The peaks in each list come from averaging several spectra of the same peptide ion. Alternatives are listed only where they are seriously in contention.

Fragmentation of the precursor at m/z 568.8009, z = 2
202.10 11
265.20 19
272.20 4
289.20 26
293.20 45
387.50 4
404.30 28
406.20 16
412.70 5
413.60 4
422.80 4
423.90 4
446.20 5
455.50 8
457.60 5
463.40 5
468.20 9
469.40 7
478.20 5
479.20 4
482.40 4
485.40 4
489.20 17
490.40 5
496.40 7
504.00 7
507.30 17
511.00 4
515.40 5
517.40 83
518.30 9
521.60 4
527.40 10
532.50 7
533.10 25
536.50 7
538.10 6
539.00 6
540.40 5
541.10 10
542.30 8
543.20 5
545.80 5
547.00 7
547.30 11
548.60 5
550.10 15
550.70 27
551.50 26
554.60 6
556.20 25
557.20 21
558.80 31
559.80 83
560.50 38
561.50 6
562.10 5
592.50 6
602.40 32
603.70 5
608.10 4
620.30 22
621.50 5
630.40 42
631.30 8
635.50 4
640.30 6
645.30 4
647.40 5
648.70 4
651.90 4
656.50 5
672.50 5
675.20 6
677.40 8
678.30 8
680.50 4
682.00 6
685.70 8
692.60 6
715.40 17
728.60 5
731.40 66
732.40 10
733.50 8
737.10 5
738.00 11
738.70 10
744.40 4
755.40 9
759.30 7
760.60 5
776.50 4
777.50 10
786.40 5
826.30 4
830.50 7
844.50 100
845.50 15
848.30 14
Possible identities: {"YELTILDNR": 0.99}
Modifications: none
Elemental formula: C50H81N13O17
Monoisotopic mass: 1135.5873 Da
Intensity explained: 52%
Cleavages seen: 6 of 8
Peak annotations:
* 844.50 = y7
* 517.40 = y4
* 559.80 = precursor-H2O 2+
* 731.40 = y6
* 293.20 = b2
* 630.40 = y5
* 602.40 = b5-H2O
* 404.30 = y3
* 289.20 = y2
* 620.30 = b5
* 265.20 = a2
* 507.30 = b4
* 715.40 = b6-H2O
* 489.20 = b4-H2O
* 406.20 = b3
* 845.50 = y7 isotope
* 732.40 = y6 isotope
* 518.30 = y4 isotope
* 631.30 = y5 isotope
* 830.50 = b7-H2O
* 490.40 = b4-H2O isotope
* 272.20 = y2-NH3

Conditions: The sample was sourced from Schizosaccharomyces pombe. The experiment used CID for fragmentation. Low-resolution MS/MS; allow 0.5 m/z on fragment masses.